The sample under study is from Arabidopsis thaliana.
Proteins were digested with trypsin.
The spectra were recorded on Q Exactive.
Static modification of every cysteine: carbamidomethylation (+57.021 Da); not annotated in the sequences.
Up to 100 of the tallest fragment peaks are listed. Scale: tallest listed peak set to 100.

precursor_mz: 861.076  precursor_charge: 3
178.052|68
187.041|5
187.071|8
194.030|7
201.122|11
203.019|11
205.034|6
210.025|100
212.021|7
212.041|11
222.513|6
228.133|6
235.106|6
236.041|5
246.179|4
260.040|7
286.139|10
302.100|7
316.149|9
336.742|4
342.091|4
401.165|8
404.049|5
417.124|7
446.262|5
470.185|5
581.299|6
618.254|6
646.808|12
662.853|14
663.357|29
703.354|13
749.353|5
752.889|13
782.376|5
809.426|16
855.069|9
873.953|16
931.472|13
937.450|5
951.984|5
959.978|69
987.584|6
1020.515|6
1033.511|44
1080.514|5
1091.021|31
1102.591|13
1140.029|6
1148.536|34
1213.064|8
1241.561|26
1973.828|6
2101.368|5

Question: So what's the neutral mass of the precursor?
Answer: Neutral mass: 2580.206 Da; formula: (m/z − 1.00728) × 3.

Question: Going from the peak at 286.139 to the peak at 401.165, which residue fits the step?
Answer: The spacing comes out at 115.026. That corresponds to aspartate (D), residue mass 115.027.

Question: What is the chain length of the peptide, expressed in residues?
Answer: Peptide length = 22 residues.

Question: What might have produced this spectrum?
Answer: VGEDDFGDELVLMMNQERVQTR (confident)

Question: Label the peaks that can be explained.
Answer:
ion	m/z
y9^2+	581.299
y10^2+	646.808
y11^2+	703.354
y12^2+	752.889
y13^2+	809.426
y14^2+	873.953
y15^2+	931.472
y16^2+	959.978
y17^2+	1033.511
y18^2+	1091.021
y19^2+	1148.536
y20^2+	1213.064
y21^2+	1241.561
b3	286.139
b4	401.165
y19-17^2+	1140.029
p-18^3+	855.069
int(GE)	187.071
int(VQ)	228.133
int(GED)	302.100
int(GEDD)	417.124